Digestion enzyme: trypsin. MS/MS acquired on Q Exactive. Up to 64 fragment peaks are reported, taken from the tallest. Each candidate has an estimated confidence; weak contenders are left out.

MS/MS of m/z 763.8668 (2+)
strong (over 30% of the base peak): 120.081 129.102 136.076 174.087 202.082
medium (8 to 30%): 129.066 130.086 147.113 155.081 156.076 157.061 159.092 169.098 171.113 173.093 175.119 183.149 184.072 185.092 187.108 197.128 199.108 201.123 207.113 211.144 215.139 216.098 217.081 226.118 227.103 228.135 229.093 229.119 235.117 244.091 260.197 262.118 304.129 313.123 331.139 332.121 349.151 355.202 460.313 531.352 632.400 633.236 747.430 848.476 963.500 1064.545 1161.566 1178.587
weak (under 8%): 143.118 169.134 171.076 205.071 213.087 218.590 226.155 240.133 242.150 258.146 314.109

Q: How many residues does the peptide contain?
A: Residues: 14.

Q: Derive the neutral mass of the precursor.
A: With 1.00728 as the proton mass, (m/z − 1.00728) × 2 = 1525.719 Da.

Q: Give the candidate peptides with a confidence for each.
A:
1. NSFNTDTDTASIIK, probability 0.99

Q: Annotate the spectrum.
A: y1+ (147.113), y2+ (260.197), y4+ (460.313), y5+ (531.352), y6+ (632.400), y7+ (747.430), y8+ (848.476), y9+ (963.500), y10+ (1064.545), y11+ (1178.587), b2+ (202.082), b3+ (349.151), y1-H2O+ (129.102), y1-NH3+ (130.086), y11-NH3+ (1161.566), b2-H2O+ (184.072), b3-H2O+ (331.139), b3-NH3+ (332.121), a2+ (174.087), internal TA-H2O (155.081), internal TA (173.093), internal SI (201.123), internal NT (216.098), internal TD (217.081), internal FN (262.118), F immonium (120.081)